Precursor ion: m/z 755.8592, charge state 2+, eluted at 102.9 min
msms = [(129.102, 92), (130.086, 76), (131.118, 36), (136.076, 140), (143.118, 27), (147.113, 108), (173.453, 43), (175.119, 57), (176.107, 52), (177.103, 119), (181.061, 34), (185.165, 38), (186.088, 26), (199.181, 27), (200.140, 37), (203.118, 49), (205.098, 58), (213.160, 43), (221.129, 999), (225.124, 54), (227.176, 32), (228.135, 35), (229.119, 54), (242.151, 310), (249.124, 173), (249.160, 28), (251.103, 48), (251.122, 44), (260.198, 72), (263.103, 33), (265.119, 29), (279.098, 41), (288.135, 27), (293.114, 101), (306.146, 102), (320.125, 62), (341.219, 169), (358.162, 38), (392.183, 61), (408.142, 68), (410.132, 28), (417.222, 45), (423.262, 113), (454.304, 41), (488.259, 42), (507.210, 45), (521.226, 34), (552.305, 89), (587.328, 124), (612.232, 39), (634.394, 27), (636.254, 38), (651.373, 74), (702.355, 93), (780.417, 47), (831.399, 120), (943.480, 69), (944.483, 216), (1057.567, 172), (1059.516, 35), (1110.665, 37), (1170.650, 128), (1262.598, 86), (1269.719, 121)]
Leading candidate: TFGFDYEVEYLK, 99%
Mods: none; Formula: C73H99N13O22; Explained intensity: 47%; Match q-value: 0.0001; Taxon: Fusobacterium nucleatum; Observed mass: 1509.704 Da; Residues the ladder does not order: T1-F2, F4-D5
Peaks accounted for: y1-18 at 129.102; y1-17 at 130.086; imm Y at 136.076; y1 at 147.113; a2 at 221.129; b2 at 249.124; y2 at 260.198; b3-18 at 288.135; b3 at 306.146; int(GFD) at 320.125; int(EVE) at 358.162; int(YEV) at 392.183; int(DYE) at 408.142; y3 at 423.262; int(DYEV) at 507.210; int(YEVE) at 521.226; y4 at 552.305; y5 at 651.373; y6 at 780.417; y7 at 943.480; y10 at 1262.598

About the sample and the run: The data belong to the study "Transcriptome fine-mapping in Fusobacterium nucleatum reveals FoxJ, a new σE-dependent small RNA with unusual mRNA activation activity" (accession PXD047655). Organism: Fusobacterium nucleatum subsp. nucleatum ATCC 23726. Sample details: strain: ATCC 23726; material: cells; genome: NZ_CP028109.1. Peptides were generated by digestion with trypsin. Mass spectrometer Orbitrap Fusion, fragmentation HCD.